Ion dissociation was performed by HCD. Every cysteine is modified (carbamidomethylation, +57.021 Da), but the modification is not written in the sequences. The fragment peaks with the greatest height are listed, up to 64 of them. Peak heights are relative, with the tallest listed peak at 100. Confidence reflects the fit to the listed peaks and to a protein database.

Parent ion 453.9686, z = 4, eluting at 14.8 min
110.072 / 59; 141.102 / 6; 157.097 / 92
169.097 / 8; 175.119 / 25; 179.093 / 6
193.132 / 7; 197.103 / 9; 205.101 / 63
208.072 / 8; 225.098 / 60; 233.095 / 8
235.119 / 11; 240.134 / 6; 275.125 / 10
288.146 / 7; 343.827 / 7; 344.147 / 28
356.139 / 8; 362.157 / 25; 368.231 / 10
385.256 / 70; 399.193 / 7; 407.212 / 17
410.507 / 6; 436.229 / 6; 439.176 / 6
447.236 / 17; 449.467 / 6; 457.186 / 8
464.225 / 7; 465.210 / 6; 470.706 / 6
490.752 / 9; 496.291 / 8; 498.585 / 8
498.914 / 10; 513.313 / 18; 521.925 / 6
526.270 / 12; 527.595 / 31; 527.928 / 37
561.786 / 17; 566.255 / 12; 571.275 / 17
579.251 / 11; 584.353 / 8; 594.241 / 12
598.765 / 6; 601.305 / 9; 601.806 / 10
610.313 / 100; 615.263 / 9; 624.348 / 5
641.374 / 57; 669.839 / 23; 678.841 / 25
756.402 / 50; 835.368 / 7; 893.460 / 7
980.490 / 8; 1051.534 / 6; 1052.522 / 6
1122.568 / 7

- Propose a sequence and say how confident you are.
  TMSHHPAASHDGAQPLR, 0.99

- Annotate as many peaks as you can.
  110.07 is imm(H), 141.10 is int PA-CO, 169.10 is int PA, 175.12 is y1, 193.13 is y3 2+, 197.10 is int SH-CO, 205.10 is a2, 225.10 is int SH, 233.10 is b2, 235.12 is int HP, 240.13 is int PAA, 275.13 is int HH, 344.15 is int SHH-H2O, 356.14 is int MSH, 362.16 is int SHH, 368.23 is y3-NH3, 385.26 is y3, 407.21 is y12 3+, 410.51 is b12 3+, 439.18 is b4-H2O, 447.24 is y8 2+, 449.47 is p-H2O 4+, 457.19 is b4, 464.23 is int PAASH, 490.75 is y9 2+, 496.29 is y4-NH3, 498.59 is y14 3+, 498.91 is y14 3+ iso1, 513.31 is y4, 526.27 is y10 2+, 527.60 is y15 3+, 527.93 is y15 3+ iso1, 561.79 is y11 2+, 566.26 is a5, 571.28 is y16 3+, 579.25 is int PAASHD, 584.35 is y5, 594.24 is b5, 601.31 is y12-H2O 2+, 601.81 is y12-NH3 2+, 610.31 is y12 2+, 615.26 is b12 2+, 624.35 is y6-NH3, 641.37 is y6, 669.84 is y13-H2O 2+, 678.84 is y13 2+, 756.40 is y7, 893.46 is y8, 980.49 is y9, 1051.53 is y10, 1122.57 is y11

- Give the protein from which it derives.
  Protein FAM90A1 (FAM90A1, Q86YD7), residues 377 to 393; the same sequence is also encoded elsewhere (other genes: 7).

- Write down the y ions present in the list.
  y1, y3, y4, y5, y6, y7, y8, y9, y10, y11, y12, y13, y14, y15 and y16.

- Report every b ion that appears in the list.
  b2, b4, b5 and b12.

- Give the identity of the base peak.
  At m/z 610.313: y12 2+, corresponding to the last 12 residues (PAASHDGAQPLR), charge 2+.